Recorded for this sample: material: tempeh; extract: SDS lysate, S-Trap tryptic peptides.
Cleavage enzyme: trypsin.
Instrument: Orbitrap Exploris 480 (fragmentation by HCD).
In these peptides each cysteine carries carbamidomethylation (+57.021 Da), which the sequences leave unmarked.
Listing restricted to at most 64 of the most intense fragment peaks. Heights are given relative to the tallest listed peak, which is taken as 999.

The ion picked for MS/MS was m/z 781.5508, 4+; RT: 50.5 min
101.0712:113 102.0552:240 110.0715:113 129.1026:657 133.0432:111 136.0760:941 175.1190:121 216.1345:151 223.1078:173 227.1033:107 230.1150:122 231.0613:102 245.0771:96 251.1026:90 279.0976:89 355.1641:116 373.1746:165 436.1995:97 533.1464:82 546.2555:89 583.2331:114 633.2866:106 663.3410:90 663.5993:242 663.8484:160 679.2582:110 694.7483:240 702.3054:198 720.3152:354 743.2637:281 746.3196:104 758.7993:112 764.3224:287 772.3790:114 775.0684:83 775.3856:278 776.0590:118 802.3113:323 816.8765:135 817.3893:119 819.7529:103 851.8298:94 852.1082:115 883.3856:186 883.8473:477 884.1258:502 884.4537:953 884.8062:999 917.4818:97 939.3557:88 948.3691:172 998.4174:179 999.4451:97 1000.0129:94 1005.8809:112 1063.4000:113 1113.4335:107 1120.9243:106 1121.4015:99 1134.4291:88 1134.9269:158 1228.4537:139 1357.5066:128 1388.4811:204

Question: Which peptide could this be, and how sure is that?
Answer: KSDQSSSYDDDEYSKPCCDLCM[Oxidation]CTR
Match probability: 0.99

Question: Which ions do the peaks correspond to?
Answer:
136.0760	imm(Y)
883.8473	y13²⁺
720.3152	b7
802.3113	y12²⁺
743.2637	y5
102.0552	imm(E)
694.7483	y10²⁺
1388.4811	y10
702.3054	b7-H2O
883.3856	b8
998.4174	b9
223.1078	internal-SY-CO
948.3691	y14²⁺
1134.9269	b19²⁺ isotope
216.1345	b2
1228.4537	b11
1357.5066	b12
230.1150	b4²⁺
175.1190	y1
583.2331	y4
101.0712	imm(Q)
1063.4000	y16²⁺
1005.8809	y15²⁺
758.7993	y11²⁺
133.0432	imm(C(cam))
679.2582	b12²⁺
1113.4335	b10
1120.9243	y17²⁺
633.2866	b6
231.0613	internal-DD
436.1995	y3
245.0771	internal-DE
251.1026	internal-SY
279.0976	internal-YD
546.2555	b5
1134.4291	b19²⁺
939.3557	y14-H2O²⁺
533.1464	internal-PCCD

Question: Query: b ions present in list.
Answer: b2, b4, b5, b6, b7, b8, b9, b10, b11, b12 and b19.

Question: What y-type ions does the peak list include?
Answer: y1, y3, y4, y5, y10, y11, y12, y13, y14, y15, y16 and y17.